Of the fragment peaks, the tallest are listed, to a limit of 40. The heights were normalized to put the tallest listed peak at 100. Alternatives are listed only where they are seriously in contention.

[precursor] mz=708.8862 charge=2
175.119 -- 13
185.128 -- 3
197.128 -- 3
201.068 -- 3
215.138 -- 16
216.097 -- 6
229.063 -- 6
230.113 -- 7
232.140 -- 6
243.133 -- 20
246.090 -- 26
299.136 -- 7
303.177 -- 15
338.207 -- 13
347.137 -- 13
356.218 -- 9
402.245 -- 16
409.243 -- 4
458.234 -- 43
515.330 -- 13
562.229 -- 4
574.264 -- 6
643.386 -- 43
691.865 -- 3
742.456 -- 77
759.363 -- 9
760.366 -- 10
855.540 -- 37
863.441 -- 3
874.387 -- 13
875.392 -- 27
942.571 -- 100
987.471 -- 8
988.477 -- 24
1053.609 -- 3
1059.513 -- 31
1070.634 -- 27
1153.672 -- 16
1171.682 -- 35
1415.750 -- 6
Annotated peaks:
175.119 y1+
216.097 internal NT
229.063 b2-NH3+
230.113 internal TQ
246.090 b2+
303.177 y2+
347.137 b3+
402.245 y3+
515.330 y4+
562.229 b5+
643.386 y5+
742.456 y6+
855.540 y7+
942.571 y8+
1053.609 y9-NH3+
1070.634 y9+
1153.672 y10-H2O+
1171.682 y10+
Rank 1: MNTQSIVQLVQR (99%)
Modified residues: none
Elemental formula: C59H105N19O19S
Theoretical neutral mass: 1415.7555 Da
Error: +1.7 ppm
Explained intensity: 63%
Precursor neutral mass: 1415.758 Da
Cleavage: one end was not made by the enzyme

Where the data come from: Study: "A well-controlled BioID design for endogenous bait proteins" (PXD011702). This sample is of Homo sapiens origin. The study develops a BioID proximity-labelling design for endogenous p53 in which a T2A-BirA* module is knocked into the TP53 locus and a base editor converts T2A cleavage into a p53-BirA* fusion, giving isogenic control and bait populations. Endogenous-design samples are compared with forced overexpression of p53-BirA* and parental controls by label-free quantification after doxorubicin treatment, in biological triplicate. Conditions of this sample: strain: HCT116; material: cells; treatment: doxorubicin and biotin; dose: doxorubicin 1 µM; biotin 50 µM; time: 24 h; medium: McCoy's 5A with dialyzed FBS; extract: streptavidin enrichment of biotinylated proteins. Protein digestion was performed with trypsin. Source instrument: Q Exactive. Fragments with a clear isotope pattern were recalculated as singly charged ions.